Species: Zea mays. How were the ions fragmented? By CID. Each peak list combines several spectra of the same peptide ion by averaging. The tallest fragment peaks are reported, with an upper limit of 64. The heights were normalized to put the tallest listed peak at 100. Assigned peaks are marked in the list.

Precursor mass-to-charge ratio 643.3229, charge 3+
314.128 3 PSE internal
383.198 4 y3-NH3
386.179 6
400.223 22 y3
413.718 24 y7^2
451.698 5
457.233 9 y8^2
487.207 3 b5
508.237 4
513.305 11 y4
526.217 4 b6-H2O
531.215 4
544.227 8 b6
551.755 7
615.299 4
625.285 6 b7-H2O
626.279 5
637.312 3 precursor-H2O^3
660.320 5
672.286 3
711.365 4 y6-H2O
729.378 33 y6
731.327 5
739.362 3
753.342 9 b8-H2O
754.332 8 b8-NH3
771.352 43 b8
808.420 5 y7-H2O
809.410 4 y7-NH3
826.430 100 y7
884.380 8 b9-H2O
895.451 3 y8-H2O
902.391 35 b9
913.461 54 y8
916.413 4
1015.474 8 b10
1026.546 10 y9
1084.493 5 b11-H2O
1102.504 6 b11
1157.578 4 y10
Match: VGSQN[+0.9840]GVQMLSPSEIPQR
Certainty: 0.95
Also possible: VGSQ[+0.9840]NGVQMLSPSEIPQR - 0.05
These differ only in where the modification sits.
Mods: deamidation on N5 | Chemical formula: C80H134N24O29S | Cleavages seen: 9 of 17 | Species: Zea mays | Residues the ladder does not order: V1-N5, V7-Q8, S13-E14, P16-R18